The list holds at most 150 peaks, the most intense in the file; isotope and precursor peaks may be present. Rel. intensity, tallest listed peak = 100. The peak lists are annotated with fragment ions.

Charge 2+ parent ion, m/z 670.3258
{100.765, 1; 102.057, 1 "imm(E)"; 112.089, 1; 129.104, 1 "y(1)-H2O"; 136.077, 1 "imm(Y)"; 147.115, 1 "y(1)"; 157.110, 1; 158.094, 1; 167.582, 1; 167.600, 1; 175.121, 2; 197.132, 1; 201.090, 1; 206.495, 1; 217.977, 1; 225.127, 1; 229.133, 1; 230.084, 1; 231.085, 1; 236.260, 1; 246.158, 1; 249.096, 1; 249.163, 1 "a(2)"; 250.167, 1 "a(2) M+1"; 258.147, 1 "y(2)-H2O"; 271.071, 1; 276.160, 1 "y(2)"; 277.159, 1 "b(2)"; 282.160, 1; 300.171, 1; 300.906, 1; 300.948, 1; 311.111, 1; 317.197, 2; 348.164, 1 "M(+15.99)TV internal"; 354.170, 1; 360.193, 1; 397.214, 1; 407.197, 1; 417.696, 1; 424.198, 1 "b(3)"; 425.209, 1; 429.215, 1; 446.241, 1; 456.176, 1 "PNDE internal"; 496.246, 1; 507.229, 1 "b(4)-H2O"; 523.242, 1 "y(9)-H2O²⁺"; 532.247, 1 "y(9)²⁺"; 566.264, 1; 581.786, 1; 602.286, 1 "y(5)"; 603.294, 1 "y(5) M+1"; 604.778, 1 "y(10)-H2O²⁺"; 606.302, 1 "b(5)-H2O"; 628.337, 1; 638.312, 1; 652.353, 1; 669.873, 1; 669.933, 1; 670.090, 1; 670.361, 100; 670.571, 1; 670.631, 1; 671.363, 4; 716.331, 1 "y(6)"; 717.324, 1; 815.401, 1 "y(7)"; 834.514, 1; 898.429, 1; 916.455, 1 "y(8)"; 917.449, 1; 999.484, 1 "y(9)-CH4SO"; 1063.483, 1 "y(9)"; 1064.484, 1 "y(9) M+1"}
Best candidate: LYM(+15.99)TVNPNDEK [99%]
PTMs: oxidation on M3 | Molecular formula: C57H90N14O21S | Monoisotopic mass: 1338.6126 Da | Error: +18.3 ppm | Explained intensity: 5% | Bond coverage: 7 of 10 | Protein's organism: Carnobacterium maltaromaticum | Measured neutral mass: 1338.637 Da | Residues the ladder does not order: L1-Y2, P7-D9

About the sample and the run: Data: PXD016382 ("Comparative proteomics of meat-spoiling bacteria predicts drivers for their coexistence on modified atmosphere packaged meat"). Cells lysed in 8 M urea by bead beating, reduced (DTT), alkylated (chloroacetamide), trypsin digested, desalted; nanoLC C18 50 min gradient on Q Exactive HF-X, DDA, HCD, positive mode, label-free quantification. Digest: trypsin. MS2 spectra: HCD, acquired on Q Exactive HF-X.